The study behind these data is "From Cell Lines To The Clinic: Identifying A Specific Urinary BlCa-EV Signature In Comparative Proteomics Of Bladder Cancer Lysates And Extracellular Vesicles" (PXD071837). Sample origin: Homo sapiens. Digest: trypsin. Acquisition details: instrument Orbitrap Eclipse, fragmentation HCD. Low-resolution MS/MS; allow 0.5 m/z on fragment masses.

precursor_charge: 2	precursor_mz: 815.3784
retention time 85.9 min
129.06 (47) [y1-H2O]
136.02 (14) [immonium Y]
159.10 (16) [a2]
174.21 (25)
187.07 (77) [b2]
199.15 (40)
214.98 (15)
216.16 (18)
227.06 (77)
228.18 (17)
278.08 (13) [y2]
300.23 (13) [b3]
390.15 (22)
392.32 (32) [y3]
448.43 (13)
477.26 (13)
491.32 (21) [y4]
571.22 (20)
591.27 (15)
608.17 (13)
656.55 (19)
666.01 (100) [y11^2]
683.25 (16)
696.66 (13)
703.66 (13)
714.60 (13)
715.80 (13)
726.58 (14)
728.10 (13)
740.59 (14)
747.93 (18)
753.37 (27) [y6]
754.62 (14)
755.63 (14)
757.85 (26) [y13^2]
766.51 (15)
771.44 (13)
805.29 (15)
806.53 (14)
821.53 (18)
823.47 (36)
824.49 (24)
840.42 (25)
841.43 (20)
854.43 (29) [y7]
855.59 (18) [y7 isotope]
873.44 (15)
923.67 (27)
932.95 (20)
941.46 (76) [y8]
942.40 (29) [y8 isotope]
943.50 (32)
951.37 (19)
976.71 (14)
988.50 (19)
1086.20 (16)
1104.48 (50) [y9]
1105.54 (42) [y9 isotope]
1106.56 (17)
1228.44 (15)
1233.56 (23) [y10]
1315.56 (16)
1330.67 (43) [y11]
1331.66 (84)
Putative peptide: DALPEYSTFDVNMK (prob. 99%)
Modifications: none
Theoretical neutral mass: 1628.7392 Da
Precursor mass error: +1.9 ppm
Share of listed intensity explained: 43%
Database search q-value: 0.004
From protein: Large ribosomal subunit protein bL19m (MRPL19, P49406)
Position in protein: 192-205
Neutral mass: 1628.742 Da
Order taken from the database: F9-D10, M13-K14